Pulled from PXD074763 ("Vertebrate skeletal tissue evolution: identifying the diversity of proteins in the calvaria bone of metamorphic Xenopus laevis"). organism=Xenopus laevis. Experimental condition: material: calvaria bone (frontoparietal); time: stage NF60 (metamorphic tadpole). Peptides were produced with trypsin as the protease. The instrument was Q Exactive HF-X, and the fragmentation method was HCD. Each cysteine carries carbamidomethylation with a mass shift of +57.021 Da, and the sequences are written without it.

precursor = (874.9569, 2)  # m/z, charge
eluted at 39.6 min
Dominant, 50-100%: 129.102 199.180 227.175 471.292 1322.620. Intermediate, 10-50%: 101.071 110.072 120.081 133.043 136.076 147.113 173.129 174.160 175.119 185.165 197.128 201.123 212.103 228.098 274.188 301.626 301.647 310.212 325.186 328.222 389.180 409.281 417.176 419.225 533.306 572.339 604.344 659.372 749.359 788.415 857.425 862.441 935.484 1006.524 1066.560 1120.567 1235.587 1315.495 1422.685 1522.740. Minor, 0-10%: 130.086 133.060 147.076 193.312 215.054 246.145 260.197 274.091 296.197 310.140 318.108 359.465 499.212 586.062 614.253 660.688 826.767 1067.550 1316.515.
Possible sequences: {"IITVSDNAFESTPNIK": "99%"}
PTMs: none; Elemental formula: C77H125N19O27; Calculated monoisotopic mass: 1747.8992 Da; Error: +0.0 ppm; Intensity explained: 58%; Measured neutral mass: 1747.899 Da
Peak assignments:
120.08,imm(F)
129.10,y1-18
130.09,y1-17
147.11,y1
173.13,int TV-28
199.18,a2
201.12,int TV
212.10,int PN
227.18,b2
260.20,y2
310.21,b3-18
325.19,int PNI
328.22,b3
409.28,b4-18
471.29,y4
572.34,y5
659.37,y6
788.42,y7
935.48,y8
1006.52,y9
1120.57,y10
1235.59,y11
1322.62,y12
1522.74,y14